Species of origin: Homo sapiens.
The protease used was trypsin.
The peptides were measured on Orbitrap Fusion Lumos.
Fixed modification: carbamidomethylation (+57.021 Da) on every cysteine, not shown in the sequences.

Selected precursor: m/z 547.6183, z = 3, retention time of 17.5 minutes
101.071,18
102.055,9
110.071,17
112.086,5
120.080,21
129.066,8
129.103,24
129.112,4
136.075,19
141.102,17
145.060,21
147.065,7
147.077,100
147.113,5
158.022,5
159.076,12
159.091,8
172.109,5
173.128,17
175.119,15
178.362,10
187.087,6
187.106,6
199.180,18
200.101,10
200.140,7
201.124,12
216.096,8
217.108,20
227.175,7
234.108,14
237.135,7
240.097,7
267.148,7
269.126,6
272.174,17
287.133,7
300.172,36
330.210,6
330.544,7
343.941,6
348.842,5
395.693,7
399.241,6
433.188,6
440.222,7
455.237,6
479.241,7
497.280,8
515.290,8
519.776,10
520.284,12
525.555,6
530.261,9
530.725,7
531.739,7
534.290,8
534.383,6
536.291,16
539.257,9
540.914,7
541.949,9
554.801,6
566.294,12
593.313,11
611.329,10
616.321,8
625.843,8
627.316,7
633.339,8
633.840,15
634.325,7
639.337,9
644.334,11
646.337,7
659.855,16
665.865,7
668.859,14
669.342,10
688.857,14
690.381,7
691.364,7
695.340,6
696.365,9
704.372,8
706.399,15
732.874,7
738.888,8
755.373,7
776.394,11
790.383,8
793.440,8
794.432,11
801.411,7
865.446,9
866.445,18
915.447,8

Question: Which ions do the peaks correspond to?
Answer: y2 +GA = 147.077 | y3 +S = 234.108 | b2 +LW = 300.172 | b3 +V = 399.241 | b4 +H = 536.291 | b5 +G = 593.313 | b6 +L = 706.399 | b7 +S = 793.440 | b12^2 = 668.859 | b13^2 +A = 704.372 | b15^2 +SG = 776.394 | y2-H2O = 129.066 | y3-H2O = 216.096 | y4-H2O = 287.133 | y15-H2O^2 = 755.373 | b11-H2O^2 = 616.321 | b12-H2O^2 = 659.855 | b14-H2O^2 = 738.888 | a2 = 272.174 | parent-NH3^3 = 541.949 | imm Q = 101.071 | imm E = 102.055 | imm H = 110.071 | imm W = 159.091

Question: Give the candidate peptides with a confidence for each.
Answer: LWVHGLSKEQASASGA (high, 99%)

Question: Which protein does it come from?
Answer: Semenogelin-2 (SEMG2, Q02383), residues 166 to 181.

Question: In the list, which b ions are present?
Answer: b2, b3, b4, b5, b6, b7, b12, b13 and b15.